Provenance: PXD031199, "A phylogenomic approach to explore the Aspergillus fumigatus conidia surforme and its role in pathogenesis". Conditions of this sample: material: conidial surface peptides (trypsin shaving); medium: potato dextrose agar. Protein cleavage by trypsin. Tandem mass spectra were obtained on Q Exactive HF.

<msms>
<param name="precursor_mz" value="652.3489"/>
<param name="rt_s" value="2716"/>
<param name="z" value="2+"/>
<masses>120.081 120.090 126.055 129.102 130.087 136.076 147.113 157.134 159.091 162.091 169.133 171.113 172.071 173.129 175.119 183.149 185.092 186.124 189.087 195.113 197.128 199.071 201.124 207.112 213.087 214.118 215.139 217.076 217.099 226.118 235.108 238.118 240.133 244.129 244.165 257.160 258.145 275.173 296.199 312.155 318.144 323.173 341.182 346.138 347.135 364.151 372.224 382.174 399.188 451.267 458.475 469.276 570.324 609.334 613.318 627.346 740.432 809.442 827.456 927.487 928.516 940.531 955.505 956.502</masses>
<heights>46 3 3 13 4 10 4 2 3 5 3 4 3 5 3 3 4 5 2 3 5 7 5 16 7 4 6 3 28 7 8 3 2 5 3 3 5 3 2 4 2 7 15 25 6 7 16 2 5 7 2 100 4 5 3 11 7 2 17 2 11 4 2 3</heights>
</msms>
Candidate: FSEISLGTPPQK
Match probability: 99%
Elemental formula: C59H94N14O19 | Mass error: +1.0 ppm | Intensity explained: 69% | Bond coverage: 10 of 11 | Specificity: one end was not made by the enzyme | Residues the ladder does not order: F1-S2
Identified fragments:
147.113  y1
275.173  y2
372.224  y3
469.276  y4
570.324  y5
627.346  y6
740.432  y7
827.456  y8
235.108  b2
364.151  b3
129.102  y1-H2O
130.087  y1-NH3
257.160  y2-H2O
258.145  y2-NH3
451.267  y4-H2O
609.334  y6-H2O
217.099  b2-H2O
346.138  b3-H2O
207.112  a2
171.113  internal LG
173.129  internal IS-CO
195.113  internal PP
201.124  internal IS
226.118  internal PQ
323.173  internal PPQ
120.081  imm F